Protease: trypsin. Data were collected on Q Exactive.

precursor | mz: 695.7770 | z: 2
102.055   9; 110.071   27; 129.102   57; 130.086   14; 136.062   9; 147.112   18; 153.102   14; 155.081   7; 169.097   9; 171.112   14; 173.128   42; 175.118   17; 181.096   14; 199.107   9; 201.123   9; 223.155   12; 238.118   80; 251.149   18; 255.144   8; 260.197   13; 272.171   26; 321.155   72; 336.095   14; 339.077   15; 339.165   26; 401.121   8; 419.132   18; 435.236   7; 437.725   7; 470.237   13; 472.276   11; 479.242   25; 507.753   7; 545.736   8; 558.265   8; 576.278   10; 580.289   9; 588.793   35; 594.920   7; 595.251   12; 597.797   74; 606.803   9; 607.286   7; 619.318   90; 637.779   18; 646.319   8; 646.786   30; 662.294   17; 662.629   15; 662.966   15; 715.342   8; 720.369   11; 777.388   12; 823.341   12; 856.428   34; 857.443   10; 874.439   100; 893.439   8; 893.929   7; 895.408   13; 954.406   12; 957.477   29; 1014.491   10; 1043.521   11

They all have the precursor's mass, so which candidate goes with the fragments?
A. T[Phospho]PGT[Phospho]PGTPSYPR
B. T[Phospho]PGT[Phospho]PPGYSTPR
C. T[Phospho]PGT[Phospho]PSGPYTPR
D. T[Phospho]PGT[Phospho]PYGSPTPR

Answer: A
b and y ions matched to peaks: 9 for A, 6 for B, 6 for C and 6 for D.

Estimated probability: 99%
Matched peaks: y1 = 175.12, y2 = 272.17, y3 = 435.24, y5 = 619.32, y6 = 720.37, y7 = 777.39, y8 = 874.44, y8 2+ = 437.73, b3 = 336.10, y2-NH3 = 255.14, y8-H2O = 856.43, y9-H3PO4 = 957.48, y9-H3PO4 2+ = 479.24, y10-H3PO4 = 1014.49, y10-H3PO4 2+ = 507.75, b2-H3PO4 = 181.10, b3-H3PO4 = 238.12, b4-H3PO4 = 419.13, precursor-H3PO4 2+ = 646.79, int(PG) = 155.08, int(TP-CO) = 171.11, int(TP) = 199.11